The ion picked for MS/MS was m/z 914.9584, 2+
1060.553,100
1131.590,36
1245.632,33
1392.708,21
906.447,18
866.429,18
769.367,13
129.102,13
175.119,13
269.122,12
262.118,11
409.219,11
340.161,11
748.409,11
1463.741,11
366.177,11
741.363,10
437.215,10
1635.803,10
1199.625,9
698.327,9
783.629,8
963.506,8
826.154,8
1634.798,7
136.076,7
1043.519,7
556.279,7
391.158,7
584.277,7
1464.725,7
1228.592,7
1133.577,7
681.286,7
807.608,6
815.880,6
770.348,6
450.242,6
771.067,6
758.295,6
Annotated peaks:
| m/z | ion |
|---|---|
| 175.12 | y1+ +R |
| 450.24 | y3+ +FQ |
| 748.41 | y6+ +GLQ |
| 963.51 | y8+ +SQ |
| 1060.55 | y9+ +P |
| 1131.59 | y10+ +A |
| 1245.63 | y11+ +N |
| 1392.71 | y12+ +F |
| 1463.74 | y13+ +A |
| 1634.80 | y15+ +GN |
| 366.18 | b4+ |
| 437.22 | b5+ +A |
| 584.28 | b6+ +F |
| 698.33 | b7+ +N |
| 769.37 | b8+ +A |
| 1043.52 | y9-NH3+ |
| 409.22 | a5+ |
| 741.36 | a8+ |
| 906.45 | precursor-NH3++ |
| 262.12 | internal FN |
| 269.12 | internal PGN |
| 340.16 | internal PGNA |
| 1635.80 | y15+ iso1 |
Sequences that fit:
1) PPGNAFNAPSQGLQFQR, probability 99%
Modifications: none; Formula: C81H121N25O24; Error: +0.3 ppm; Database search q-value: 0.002; From protein: Pre-mRNA cleavage complex 2 protein Pcf11 (PCF11, O94913); Protein positions: 1138-1154; Measured neutral mass: 1827.902 Da; Order not shown by the fragments: G3-N4, S10-Q11, G12-Q14, F15-Q16

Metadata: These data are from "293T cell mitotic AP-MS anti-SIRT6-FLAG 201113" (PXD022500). The sample derives from Homo sapiens. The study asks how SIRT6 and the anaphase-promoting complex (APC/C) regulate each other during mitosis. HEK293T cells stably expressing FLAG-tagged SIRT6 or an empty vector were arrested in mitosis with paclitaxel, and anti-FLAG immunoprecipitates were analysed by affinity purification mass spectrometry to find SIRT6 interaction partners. The sample: strain: HEK293T; material: cells; treatment: paclitaxel (mitotic arrest); time: mitosis; medium: DMEM with 10% fetal bovine serum; extract: anti-FLAG immunoprecipitation, in-gel digest. Digestion protease: trypsin. Instrument and fragmentation method: Q Exactive HF, HCD.